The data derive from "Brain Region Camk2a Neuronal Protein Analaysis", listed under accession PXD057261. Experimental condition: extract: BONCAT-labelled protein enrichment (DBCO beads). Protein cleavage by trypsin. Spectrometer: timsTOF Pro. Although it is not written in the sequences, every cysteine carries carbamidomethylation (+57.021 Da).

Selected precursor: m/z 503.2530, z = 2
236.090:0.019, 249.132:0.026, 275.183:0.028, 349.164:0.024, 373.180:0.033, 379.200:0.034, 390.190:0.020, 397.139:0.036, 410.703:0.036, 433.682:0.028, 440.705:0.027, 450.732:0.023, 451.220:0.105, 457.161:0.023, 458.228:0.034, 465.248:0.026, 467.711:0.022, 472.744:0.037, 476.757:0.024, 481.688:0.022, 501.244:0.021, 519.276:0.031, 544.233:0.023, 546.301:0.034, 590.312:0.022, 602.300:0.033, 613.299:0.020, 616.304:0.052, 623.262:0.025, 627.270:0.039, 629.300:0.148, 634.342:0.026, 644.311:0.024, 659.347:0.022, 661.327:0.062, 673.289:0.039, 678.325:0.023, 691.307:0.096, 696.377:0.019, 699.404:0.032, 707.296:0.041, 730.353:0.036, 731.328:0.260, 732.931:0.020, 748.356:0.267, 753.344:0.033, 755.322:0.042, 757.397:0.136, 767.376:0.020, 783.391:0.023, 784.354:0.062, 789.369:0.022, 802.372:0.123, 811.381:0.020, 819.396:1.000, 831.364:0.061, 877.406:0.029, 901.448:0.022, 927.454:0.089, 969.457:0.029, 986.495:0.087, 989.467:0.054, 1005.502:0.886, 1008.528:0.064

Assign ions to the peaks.
- 546.301: y4
- 661.327: y5
- 748.356: y6
- 819.396: y7
- 616.304: b6
- 731.328: b7
- 730.353: y6-H2O
- 802.372: y7-NH3
- 901.448: y8-NH3
- 450.732: y8-H2O 2+
- 451.220: y8-NH3 2+
- 1005.502: precursor

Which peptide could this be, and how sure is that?
SVASDRDQK, confident, 99%

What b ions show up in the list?
b6 and b7.